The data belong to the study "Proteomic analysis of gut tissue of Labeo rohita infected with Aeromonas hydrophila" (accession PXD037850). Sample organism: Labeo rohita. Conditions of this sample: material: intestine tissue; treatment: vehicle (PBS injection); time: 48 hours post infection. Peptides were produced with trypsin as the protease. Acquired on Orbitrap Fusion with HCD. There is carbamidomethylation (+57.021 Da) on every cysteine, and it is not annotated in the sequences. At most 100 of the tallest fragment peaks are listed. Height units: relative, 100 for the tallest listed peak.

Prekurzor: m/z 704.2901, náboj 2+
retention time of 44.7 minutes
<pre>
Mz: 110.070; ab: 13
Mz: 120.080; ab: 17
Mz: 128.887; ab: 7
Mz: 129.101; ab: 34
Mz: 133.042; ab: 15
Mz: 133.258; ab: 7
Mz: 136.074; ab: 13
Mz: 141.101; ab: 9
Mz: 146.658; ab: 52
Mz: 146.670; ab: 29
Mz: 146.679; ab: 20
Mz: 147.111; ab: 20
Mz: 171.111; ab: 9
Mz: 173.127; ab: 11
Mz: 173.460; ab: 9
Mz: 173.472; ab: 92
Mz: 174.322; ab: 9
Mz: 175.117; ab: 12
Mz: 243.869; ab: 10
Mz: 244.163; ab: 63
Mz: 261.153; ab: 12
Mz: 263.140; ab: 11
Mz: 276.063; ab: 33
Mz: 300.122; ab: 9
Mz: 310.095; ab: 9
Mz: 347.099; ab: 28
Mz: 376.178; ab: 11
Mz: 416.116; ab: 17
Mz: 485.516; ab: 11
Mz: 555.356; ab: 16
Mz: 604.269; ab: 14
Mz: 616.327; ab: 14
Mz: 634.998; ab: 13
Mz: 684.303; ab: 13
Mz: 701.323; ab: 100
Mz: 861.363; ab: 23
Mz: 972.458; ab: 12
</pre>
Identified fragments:
y_1 +K: 147.111
y_2 +N: 261.153
y_3 +D: 376.178
y_5 +PM: 604.269
y_6 +P: 701.323
y_7 +C: 861.363
b_2 +CD: 276.063
b_3 +A: 347.099
y_1-H2O: 129.101
y_6-NH3: 684.303
b_4-H2O: 416.116
a_1: 133.042
Leading candidate: CDASLCPPMDNK
P(correct): 99%
Modifications: only the fixed ones | Elemental formula: C55H90N16O21S3 | Explained intensity: 40% | Cleavages seen: 8 of 11 | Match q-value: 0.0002